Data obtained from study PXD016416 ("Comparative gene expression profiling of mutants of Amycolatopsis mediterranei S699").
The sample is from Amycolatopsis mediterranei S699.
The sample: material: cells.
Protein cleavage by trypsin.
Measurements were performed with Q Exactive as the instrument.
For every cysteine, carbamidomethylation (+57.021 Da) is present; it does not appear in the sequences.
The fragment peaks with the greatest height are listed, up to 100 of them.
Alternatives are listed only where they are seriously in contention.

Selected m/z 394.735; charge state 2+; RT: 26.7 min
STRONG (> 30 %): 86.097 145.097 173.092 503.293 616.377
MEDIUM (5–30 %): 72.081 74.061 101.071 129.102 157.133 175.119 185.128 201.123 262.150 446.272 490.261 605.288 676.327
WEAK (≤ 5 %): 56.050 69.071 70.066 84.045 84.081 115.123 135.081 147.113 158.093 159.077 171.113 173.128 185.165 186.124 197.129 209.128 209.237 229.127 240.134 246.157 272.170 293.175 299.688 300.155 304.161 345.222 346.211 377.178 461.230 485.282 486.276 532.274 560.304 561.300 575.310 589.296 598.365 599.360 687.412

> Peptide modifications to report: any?
No, none to report.

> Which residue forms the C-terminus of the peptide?
Arginine [R].

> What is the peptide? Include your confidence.
- TALGTVAR, high

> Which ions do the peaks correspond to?
Imm-V 72.081 | a1 74.061 | Imm-L/I 86.097 | a2 145.097 | y1-NH3 158.093 | int GT 159.077 | int LG 171.113 | b2 173.092 | int TV-CO 173.128 | y1 175.119 | int TV 201.123 | y2-NH3 229.127 | y2 246.157 | y6-H2O 2+ 299.688 | y3 345.222 | y4 446.272 | y5-H2O 485.282 | y5 503.293 | y6-H2O 598.365 | y6 616.377 | y7 687.412
Likely co-fragmented peptide: IADLDSR/2 at m/z 395.21, with b2 185.128 | y2 262.150 | b3 300.155 | y3 377.178 | y4 490.261 | y5 605.288 | y6 676.327